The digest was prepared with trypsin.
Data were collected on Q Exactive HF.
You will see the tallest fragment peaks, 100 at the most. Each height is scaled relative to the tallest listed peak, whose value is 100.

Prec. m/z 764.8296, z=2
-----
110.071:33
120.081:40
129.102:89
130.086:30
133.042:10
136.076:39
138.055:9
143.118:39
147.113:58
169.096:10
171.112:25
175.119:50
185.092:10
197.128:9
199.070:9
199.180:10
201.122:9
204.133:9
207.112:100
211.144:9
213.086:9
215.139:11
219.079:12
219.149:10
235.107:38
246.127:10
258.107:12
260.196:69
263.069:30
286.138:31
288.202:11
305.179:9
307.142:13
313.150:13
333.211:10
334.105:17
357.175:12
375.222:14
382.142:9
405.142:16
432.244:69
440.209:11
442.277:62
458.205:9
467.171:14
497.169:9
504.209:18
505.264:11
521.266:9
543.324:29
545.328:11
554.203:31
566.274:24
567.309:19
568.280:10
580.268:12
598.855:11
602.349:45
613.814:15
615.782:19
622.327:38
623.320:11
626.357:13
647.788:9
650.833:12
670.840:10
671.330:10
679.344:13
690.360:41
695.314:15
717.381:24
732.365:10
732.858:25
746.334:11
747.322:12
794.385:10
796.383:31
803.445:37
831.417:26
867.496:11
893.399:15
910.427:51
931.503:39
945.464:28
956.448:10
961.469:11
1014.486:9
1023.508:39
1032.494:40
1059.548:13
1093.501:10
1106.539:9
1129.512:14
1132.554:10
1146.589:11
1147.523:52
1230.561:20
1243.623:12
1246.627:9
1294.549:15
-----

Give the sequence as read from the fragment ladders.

The precursor's neutral mass is 1527.645 Da, given m/z 764.8296 and charge 2+.

Series: y; read from: C-terminus; start: water plus a proton (19.018):
y1 147.113: +128.095 = K
y2 260.196: +113.083 = L/I
y3 375.222: +115.026 = D
y4 432.244: +57.022 = G
y5 545.328: +113.084 = L/I
y6 602.349: +57.021 = G
y7 717.381: +115.032 = D
y8 831.417: +114.036 = N
y9 945.464: +114.047 = N
y10 1032.494: +87.030 = S
y11 1147.523: +115.029 = D
y12 1294.549: +147.026 = M(+15.99)
Intact peptide (MH+) less the final y ion: 234.10 = a gap that could be A + Y, or F + S, or H + P

Series: b; read from: N-terminus; start: a proton (1.007):
b2 235.107: +234.100 = a gap that could be A + Y, or F + S, or H + P
b3 382.142: +147.035 = M(+15.99)
b4 497.169: +115.027 = D

These steps get as far as {234.100}M(ox)DSNNDGLGDLK, leaving the gaps open. L stands for leucine or isoleucine, which have the same mass.

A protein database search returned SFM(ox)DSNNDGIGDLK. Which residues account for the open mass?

The gap of 234.100 is SF, calculated 234.100.
Total: 1527.651 Da calculated, 1527.645 Da from the precursor.

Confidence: 0.99
Identified fragments: 120.081: Imm-F, 129.102: y1-H2O, 130.086: y1-NH3, 147.113: y1, 207.112: a2, 235.107: b2, 260.196: y2, 375.222: y3, 382.142: b3, 432.244: y4, 497.169: b4, 545.328: y5, 602.349: y6, 717.381: y7, 831.417: y8, 945.464: y9, 1014.486: y10-H2O, 1032.494: y10, 1129.512: y11-H2O, 1147.523: y11, 1230.561: y12-CH4SO, 1294.549: y12
Likely co-fragmented peptide: VADAM(ox)INGGDSFSVK, charge 2, m/z 763.86; its peaks: 171.112: b2, 286.138: b3, 333.211: y3, 357.175: b4, 504.209: b5, 567.309: y5, 796.383: y8, 910.427: y9, 1023.508: y10